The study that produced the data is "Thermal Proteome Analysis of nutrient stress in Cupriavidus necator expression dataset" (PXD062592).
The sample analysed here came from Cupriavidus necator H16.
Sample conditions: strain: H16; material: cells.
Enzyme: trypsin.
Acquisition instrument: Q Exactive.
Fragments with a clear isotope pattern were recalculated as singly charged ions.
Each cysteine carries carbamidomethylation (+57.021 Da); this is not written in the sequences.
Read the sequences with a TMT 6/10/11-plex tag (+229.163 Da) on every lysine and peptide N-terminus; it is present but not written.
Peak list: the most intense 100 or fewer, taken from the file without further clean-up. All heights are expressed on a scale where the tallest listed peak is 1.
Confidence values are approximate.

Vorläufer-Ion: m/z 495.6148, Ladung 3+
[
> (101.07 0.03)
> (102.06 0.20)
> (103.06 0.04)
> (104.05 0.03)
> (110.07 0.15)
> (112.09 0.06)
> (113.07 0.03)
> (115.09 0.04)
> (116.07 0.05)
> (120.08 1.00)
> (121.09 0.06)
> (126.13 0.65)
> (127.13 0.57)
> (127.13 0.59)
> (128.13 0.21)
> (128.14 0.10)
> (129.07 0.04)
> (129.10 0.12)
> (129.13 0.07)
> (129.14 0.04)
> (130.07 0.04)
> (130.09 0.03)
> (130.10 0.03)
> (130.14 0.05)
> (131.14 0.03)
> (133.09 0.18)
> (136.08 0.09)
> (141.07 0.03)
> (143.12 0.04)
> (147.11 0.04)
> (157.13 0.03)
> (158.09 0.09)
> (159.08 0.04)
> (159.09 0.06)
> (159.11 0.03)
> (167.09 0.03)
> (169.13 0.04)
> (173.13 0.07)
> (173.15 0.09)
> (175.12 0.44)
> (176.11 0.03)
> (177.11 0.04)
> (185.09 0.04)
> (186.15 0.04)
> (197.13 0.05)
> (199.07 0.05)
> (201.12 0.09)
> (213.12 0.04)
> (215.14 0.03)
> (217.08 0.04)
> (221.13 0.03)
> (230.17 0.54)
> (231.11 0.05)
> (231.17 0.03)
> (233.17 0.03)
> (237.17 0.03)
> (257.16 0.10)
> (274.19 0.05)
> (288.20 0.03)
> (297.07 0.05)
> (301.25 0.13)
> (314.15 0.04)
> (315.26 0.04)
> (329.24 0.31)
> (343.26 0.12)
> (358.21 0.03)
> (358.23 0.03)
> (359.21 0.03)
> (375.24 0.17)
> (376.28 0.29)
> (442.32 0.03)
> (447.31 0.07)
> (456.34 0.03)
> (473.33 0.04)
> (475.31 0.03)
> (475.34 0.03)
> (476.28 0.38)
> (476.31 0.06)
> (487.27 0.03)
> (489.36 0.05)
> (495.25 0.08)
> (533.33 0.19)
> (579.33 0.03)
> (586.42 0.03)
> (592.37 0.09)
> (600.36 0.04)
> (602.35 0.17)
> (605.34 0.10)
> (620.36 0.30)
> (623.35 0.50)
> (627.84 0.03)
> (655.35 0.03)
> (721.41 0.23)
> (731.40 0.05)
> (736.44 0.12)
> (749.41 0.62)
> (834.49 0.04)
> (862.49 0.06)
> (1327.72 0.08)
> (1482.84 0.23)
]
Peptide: VFGSEIFTTVR
ID confidence: confident
Mods: only the fixed ones
Molecular formula: C66[13C]4H110N15[15N]O19
Theoretical neutral mass: 1483.8238 Da
Cleavages seen: 10 of 10
From protein: Pyruvate kinase (pyk1, Q0KE55)
Residues: 136-146
Protein's organism: Cupriavidus necator
Precursor neutral mass: 1483.823 Da
Residues whose order the peaks leave open: none
Annotation:
175.12  y1
274.19  y2
375.24  y3
476.28  y4
623.35  y5
736.44  y6
329.24  b1
476.31  b2
533.33  b3
620.36  b4
749.41  b5
862.49  b6
158.09  y1-17
257.16  y2-17
358.21  y3-17
605.34  y5-18
602.35  b4-18
731.40  b5-18
301.25  a1
592.37  a4
721.41  a5
834.49  a6
173.13  internal TV-28
199.07  internal SE-18
201.12  internal TV
217.08  internal SE
102.06  immonium E
112.09  immonium R-17
120.08  immonium F
230.17  tag ion
126.13  tag reporter
127.13  tag reporter
127.13  tag reporter
128.13  tag reporter
128.14  tag reporter
129.13  tag reporter
129.14  tag reporter
130.14  tag reporter
131.14  tag reporter
121.09  immonium F M+1
231.17  tag ion M+1